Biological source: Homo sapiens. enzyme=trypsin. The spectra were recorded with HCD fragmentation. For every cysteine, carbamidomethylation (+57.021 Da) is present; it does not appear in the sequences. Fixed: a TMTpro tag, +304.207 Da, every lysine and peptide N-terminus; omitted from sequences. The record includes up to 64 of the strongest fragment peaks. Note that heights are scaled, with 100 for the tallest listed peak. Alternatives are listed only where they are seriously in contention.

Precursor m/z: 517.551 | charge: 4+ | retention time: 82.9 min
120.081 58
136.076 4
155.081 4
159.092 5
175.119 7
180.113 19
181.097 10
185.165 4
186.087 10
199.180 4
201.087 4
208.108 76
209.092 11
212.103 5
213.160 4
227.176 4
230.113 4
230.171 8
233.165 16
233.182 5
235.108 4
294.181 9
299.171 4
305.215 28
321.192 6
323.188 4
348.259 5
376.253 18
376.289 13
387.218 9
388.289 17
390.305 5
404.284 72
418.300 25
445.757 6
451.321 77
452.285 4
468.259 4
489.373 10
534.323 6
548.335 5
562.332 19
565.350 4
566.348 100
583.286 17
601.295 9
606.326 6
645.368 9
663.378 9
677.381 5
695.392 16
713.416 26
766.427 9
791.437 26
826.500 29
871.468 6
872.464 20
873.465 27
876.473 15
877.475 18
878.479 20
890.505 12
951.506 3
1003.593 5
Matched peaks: 451.321 is y1+; 566.348 is y2+; 695.392 is y3+; 766.427 is y4+; 951.506 is y6+; 376.253 is b1+; 562.332 is b2+; 663.378 is b3+; 791.437 is b4+; 890.505 is b5+; 1003.593 is b6+; 548.335 is y2-H2O+; 677.381 is y3-H2O+; 876.473 is y5-H2O+; 645.368 is b3-H2O+; 348.259 is a1+; 299.171 is int(LGQ); 159.092 is imm(W); 305.215 is whole tag
Top hit: AWTQVLLGQAEDK (99%)
Modified residues: only the fixed ones
Formula: C81[13C]14H153N19[15N]4O27
Theoretical neutral mass: 2066.1657 Da
Share of listed intensity explained: 37%
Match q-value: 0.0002
Source protein: Cytoplasmic dynein 1 heavy chain 1 (DYNC1H1, Q14204)
Stretches of unproven order: G8-Q9